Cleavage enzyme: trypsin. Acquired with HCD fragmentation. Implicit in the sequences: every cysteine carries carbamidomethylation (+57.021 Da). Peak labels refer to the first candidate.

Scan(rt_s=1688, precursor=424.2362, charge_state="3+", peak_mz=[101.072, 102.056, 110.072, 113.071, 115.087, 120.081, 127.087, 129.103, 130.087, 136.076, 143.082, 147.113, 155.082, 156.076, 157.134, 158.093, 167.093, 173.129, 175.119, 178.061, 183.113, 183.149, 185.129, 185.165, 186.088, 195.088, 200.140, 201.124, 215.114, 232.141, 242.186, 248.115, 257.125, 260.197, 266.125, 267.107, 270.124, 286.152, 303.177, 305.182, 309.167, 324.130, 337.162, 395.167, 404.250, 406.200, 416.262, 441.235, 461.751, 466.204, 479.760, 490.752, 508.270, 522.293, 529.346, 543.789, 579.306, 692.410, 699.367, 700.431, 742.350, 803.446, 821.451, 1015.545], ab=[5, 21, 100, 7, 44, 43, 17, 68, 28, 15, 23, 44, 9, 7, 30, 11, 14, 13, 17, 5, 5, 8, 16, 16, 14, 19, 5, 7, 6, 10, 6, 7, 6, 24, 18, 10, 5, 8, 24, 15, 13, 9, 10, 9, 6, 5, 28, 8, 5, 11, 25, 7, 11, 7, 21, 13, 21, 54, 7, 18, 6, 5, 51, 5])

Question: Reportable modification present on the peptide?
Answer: No, there is none to report.

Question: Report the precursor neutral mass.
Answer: 1269.687 Da [(m/z − 1.00728) × 3].

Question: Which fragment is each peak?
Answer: y1 = 175.12 | y2 = 232.14 | y3 = 303.18 | y4 = 416.26 | y5 = 529.35 | y6 = 692.41 | y7 = 821.45 | y8^2 = 479.76 | y9^2 = 508.27 | y10^2 = 543.79 | y11^2 = 579.31 | b2 = 185.13 | b7 = 742.35 | y1-NH3 = 158.09 | y2-NH3 = 215.11 | y3-NH3 = 286.15 | y7-H2O = 803.45 | a2 = 157.13 | AA-CO internal = 115.09 | AA internal = 143.08 | GH-CO internal = 167.09 | GH internal = 195.09 | AGH internal = 266.13 | HE internal = 267.11 | GHE internal = 324.13 | AAGH internal = 337.16 | AGHE internal = 395.17 | EYL internal = 406.20 | immonium E = 102.06 | immonium H = 110.07 | immonium Y = 136.08

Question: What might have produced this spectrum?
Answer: IAAGHEYLLAGR
Certainty: 0.99

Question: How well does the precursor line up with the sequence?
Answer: The error is +3.0 ppm relative to the theoretical m/z of 424.2349.

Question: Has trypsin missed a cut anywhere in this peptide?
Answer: The peptide contains none.

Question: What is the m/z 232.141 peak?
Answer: m/z 232.141 represents y2, namely the last 2 residues (GR), charge 1+.

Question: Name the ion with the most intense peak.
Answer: For m/z 110.072, the assignment is immonium H: the immonium ion of histidine.